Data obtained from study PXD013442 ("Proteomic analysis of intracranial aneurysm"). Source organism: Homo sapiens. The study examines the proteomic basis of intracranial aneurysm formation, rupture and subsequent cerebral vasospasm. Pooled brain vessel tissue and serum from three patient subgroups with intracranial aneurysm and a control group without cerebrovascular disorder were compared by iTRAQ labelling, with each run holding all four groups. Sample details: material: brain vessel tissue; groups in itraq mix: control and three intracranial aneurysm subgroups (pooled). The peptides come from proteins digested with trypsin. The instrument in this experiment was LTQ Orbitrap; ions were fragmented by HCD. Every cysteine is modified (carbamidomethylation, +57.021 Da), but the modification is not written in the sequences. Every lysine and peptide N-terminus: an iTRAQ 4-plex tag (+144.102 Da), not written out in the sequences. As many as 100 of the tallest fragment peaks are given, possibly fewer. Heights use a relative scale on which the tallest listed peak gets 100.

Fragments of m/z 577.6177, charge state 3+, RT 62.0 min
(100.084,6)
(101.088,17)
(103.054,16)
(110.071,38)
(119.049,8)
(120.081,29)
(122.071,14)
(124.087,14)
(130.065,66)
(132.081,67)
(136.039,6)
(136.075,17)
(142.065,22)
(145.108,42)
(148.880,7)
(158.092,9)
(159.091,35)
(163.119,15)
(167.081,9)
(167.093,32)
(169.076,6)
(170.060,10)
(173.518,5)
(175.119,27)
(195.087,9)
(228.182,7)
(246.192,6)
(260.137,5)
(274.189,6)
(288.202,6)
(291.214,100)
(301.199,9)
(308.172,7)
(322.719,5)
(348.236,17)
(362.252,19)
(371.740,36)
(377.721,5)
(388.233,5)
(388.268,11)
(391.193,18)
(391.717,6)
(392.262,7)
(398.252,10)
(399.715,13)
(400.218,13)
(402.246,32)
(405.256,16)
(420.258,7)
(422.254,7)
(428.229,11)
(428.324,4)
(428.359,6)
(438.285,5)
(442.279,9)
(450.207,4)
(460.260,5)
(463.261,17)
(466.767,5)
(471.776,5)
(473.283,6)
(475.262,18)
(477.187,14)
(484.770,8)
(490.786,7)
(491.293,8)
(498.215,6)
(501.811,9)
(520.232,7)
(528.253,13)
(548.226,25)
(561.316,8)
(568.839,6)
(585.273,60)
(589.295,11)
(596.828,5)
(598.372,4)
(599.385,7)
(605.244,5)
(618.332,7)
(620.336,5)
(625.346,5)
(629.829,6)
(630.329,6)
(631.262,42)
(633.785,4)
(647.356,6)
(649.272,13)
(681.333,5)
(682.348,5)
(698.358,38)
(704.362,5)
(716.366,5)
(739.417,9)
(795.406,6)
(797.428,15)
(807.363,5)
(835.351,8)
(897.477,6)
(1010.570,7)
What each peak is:
y1 +R: 175.119
y3 +SE: 391.193
y4 +H: 528.253
y5 +G: 585.273
y6 +L: 698.358
y7 +V: 797.428
b1 +D: 260.137
b3 +CG: 477.187
b4 +A: 548.226
b5 +T: 649.272
b6 +W: 835.351
y1-NH3: 158.092
y6-NH3: 681.333
b5-H2O: 631.262
a4: 520.232
int(LGH): 308.172
immonium H: 110.071
immonium W: 159.091
tag ion: 145.108
Rank 1: DCGATWVVLGHSER (prob. 99%)
Chemical formula: C71[13C]3H115N22[15N]O23S
Calculated monoisotopic mass: 1729.8328 Da
Error: -0.9 ppm
Explained intensity: 30%
Bonds covered: 11 of 13
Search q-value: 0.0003
Source protein: Triosephosphate isomerase (TPI1, P60174)
Residues: 86-99
Observed mass: 1729.831 Da